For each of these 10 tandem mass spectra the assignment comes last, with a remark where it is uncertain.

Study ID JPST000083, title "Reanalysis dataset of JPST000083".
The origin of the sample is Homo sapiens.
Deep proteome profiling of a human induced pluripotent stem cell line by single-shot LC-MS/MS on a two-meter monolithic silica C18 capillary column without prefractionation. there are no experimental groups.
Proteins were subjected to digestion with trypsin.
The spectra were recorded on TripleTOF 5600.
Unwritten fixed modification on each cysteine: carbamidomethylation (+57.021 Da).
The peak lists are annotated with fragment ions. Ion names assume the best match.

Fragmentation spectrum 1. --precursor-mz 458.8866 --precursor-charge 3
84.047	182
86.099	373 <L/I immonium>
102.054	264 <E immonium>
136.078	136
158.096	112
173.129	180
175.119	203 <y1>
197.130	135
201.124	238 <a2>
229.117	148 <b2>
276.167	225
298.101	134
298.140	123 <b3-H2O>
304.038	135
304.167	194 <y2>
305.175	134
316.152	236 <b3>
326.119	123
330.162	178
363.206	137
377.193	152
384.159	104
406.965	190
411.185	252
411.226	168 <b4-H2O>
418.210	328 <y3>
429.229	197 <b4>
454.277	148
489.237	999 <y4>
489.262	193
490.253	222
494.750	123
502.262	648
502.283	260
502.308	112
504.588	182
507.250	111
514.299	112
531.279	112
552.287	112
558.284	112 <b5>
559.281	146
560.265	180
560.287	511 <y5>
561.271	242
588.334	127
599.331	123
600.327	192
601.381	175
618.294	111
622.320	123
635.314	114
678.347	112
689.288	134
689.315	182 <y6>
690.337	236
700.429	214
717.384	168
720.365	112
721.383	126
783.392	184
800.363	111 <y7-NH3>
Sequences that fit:
  VESLEQEAANER	very strong, 99%
Mods: none
Molecular formula: C55H91N17O24
Error: -3.1 ppm

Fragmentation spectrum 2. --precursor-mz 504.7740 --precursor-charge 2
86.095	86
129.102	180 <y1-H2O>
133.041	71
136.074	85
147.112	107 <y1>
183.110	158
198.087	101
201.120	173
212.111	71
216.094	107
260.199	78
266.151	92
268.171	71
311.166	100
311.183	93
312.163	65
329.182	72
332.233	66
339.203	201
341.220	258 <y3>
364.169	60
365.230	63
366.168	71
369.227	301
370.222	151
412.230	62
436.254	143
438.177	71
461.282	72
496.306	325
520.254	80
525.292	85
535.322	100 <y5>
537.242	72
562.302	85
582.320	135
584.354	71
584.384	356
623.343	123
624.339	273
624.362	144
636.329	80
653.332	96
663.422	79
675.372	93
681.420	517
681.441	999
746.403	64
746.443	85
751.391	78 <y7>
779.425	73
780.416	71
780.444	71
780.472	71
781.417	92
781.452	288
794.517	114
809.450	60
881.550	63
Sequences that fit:
  KEESPPPPK	strong, 90%
Mods: none
Molecular formula: C45H73N11O15
Error: +4.6 ppm

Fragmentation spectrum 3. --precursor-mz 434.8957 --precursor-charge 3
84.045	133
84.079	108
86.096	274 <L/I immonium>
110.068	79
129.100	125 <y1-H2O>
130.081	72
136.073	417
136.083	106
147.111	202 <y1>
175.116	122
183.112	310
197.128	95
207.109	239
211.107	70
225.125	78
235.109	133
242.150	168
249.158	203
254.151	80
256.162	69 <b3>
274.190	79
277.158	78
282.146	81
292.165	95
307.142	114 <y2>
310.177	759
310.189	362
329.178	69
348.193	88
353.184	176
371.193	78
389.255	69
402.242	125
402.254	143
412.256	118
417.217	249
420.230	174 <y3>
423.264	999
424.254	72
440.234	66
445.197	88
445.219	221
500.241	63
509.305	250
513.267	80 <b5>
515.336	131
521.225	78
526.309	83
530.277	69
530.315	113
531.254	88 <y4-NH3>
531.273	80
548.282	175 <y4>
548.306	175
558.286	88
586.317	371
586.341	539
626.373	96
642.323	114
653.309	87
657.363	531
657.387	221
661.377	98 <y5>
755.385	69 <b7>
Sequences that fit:
  AALQEELQLCK	strong, 90%
Mods: only the fixed ones
Molecular formula: C55H95N15O19S
Error: +0.3 ppm

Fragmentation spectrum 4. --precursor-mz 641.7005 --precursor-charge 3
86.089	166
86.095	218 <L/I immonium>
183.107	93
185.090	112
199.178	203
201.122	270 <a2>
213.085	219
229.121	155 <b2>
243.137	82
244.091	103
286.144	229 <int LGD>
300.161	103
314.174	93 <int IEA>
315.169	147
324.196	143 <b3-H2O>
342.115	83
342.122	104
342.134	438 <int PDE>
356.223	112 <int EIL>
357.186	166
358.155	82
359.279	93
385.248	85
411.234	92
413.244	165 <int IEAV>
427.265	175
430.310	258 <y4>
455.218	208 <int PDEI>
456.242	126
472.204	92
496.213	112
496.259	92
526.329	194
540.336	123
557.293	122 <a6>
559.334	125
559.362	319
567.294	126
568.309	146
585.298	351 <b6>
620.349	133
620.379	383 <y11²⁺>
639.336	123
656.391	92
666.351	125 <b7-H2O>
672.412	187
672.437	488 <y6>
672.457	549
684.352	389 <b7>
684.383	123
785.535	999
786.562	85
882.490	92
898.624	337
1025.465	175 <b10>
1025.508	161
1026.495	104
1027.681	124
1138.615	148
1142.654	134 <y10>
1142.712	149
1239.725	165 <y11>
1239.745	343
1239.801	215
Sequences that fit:
  EVLGDAVPDEILIEAVLK	strong, 90%
Mods: none
Molecular formula: C87H147N19O29
Error: +9.6 ppm

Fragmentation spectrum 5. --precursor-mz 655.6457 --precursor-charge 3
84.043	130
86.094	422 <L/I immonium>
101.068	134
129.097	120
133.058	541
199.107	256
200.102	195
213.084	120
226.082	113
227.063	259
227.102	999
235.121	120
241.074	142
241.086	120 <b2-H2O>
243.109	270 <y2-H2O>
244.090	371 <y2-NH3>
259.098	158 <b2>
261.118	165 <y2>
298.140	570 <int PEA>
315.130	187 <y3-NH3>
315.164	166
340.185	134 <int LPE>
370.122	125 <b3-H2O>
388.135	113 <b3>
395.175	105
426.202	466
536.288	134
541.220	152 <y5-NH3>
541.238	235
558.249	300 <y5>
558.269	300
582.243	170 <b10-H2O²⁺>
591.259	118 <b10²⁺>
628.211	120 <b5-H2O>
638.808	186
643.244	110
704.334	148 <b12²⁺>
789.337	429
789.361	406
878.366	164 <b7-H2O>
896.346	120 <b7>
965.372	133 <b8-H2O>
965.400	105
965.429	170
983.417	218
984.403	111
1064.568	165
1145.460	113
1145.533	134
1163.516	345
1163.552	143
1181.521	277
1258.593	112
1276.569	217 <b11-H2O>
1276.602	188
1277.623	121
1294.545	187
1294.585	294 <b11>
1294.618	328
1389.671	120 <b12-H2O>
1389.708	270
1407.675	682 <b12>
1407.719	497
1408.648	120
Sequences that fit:
  EEEEEIHSPTLLPEAQN	strong, 90%
Mods: none
Molecular formula: C83H129N21O34
Error: +7.2 ppm

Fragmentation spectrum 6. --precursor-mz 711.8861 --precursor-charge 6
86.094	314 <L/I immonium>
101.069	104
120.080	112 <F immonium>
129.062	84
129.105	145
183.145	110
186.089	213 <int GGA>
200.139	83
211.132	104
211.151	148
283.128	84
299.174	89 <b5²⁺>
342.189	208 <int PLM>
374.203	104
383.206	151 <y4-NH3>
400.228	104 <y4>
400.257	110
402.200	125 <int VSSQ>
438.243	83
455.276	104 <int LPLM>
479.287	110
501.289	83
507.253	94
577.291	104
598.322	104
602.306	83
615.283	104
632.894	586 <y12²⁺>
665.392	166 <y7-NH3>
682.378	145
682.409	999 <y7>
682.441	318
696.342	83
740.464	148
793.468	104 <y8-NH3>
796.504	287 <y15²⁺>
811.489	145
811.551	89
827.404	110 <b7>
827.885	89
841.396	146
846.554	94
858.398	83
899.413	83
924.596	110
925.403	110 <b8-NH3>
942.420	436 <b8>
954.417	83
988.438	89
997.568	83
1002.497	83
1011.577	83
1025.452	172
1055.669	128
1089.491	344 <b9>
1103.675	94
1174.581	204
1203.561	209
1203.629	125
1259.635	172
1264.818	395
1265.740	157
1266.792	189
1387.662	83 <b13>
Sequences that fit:
  TPELRDDDFLGGAECSLGQIVSSQVLTLPLMLKPGKPAGR	weak, 60%

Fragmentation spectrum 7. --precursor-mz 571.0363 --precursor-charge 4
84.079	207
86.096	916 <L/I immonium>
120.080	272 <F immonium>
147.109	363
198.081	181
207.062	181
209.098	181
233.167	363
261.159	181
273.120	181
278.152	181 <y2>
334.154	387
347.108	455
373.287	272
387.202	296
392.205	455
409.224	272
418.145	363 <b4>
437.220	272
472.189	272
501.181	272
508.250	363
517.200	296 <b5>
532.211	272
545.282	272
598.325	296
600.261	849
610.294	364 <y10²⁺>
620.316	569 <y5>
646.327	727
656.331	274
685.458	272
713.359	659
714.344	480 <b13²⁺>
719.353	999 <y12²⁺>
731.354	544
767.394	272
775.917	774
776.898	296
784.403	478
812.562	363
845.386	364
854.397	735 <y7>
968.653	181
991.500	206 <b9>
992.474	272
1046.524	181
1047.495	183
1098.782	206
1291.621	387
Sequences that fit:
  AGCEVTILFADLHAYLDNMK	strong, 90%
Mods: only the fixed ones
Molecular formula: C101H157N25O31S2
Error: +10.6 ppm

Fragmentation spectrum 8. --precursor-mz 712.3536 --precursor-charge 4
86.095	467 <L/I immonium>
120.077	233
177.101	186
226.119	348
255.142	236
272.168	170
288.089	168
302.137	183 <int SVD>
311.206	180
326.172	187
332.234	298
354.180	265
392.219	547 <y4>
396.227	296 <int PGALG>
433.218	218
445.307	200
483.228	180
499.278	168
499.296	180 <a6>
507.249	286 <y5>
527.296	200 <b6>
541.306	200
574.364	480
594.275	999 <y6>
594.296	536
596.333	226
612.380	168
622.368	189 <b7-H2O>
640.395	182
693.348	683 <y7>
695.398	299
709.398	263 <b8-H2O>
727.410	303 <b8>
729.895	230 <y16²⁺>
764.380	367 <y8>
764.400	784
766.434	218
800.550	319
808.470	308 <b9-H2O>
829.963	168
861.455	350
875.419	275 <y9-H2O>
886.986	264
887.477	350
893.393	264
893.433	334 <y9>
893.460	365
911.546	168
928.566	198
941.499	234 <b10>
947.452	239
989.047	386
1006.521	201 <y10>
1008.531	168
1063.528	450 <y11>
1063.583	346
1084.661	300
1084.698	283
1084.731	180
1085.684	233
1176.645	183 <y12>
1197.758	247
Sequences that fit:
  VGEAGLLSVDCSEAGPGALGLEAVSDSGTK	strong, 90%
Mods: only the fixed ones
Molecular formula: C118H196N32O47S
Error: +7.1 ppm

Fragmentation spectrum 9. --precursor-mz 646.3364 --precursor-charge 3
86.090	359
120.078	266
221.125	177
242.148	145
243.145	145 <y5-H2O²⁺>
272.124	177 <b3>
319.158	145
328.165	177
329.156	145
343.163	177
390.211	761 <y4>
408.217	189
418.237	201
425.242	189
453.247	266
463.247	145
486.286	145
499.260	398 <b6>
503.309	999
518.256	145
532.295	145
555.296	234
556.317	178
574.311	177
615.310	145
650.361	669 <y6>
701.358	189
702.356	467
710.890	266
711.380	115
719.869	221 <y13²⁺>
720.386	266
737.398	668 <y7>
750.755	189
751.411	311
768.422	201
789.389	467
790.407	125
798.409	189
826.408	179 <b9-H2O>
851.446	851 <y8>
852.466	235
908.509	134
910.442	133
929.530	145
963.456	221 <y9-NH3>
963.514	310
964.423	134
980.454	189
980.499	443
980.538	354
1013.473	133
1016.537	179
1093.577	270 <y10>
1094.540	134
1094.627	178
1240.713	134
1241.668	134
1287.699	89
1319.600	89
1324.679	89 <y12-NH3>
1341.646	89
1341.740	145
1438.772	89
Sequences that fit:
  DGVGGLPTFLENSFIGSAR	strong, 90%
Mods: none
Molecular formula: C86H133N23O28
Error: +9.5 ppm

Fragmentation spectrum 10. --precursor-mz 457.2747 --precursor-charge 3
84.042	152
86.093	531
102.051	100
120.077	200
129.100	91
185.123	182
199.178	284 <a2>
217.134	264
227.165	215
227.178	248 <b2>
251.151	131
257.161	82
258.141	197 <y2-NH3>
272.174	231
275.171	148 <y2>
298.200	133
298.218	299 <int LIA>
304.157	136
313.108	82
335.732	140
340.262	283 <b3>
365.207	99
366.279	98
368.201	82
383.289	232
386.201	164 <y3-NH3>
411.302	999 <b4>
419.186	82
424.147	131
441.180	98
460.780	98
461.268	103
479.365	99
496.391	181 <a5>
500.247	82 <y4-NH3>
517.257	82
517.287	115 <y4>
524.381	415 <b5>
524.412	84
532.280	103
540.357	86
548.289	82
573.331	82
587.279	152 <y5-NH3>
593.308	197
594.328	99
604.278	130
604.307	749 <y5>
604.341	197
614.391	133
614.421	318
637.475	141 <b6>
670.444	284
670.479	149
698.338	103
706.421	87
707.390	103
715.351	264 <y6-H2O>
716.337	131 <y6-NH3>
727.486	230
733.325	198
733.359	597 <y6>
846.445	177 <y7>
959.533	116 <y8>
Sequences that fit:
  LLIALLESNQQK	very strong, 99%
Mods: none
Molecular formula: C61H108N16O19
Error: +3.4 ppm